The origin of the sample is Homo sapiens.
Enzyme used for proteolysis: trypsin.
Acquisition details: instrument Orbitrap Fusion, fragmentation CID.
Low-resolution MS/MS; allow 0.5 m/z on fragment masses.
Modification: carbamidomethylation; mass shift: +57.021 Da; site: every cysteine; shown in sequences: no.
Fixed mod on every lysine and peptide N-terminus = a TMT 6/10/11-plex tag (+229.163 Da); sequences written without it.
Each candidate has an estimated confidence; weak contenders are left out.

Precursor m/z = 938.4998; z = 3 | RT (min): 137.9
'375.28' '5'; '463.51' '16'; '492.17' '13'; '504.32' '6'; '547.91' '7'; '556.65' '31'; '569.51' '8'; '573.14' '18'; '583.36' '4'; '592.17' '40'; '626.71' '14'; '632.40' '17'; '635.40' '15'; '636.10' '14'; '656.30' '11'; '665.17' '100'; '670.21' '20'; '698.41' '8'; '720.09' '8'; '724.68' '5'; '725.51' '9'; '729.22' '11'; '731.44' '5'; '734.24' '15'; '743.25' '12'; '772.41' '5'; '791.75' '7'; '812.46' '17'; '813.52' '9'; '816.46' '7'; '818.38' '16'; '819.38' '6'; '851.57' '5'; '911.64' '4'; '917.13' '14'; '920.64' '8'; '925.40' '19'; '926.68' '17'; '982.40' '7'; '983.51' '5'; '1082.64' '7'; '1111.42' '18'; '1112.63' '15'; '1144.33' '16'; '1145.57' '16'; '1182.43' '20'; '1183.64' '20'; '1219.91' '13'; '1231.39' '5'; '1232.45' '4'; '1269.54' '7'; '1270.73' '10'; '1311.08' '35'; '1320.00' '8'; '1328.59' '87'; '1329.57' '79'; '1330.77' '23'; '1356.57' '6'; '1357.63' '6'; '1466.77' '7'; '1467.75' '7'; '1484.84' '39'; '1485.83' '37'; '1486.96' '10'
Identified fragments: 375.28 = y3 | 504.32 = y4 | 569.51 = b3 | 632.40 = y5 | 636.10 = b10(2+) | 665.17 = y12(2+) | 698.41 = b4 | 720.09 = y13-H2O(2+) | 729.22 = y13(2+) | 731.44 = y6 | 743.25 = b12(2+) | 772.41 = y14(2+) | 818.38 = y7 | 819.38 = y7 M+1 | 851.57 = y16(2+) | 925.40 = b16-H2O(2+) | 926.68 = b6 | 1082.64 = b19-H2O(2+) | 1144.33 = y10 | 1183.64 = b9 | 1219.91 = b21(2+) | 1270.73 = b10 or b22(2+) | 1311.08 = b23-H2O(2+) | 1328.59 = y12 | 1329.57 = y12 M+1
Candidate: ILLEN[Deamidated]LGEASSQPSPTQSVQETVR [60%] / ILLENLGEASSQPSPTQ[Deamidated]SVQETVR [20%] / ILLENLGEASSQPSPTQSVQETVR as its M+1 isotope [5%]
From protein: Intermembrane lipid transfer protein VPS13C (VPS13C, Q709C8)
Position in protein: 1881-1904
Protein's organism: Homo sapiens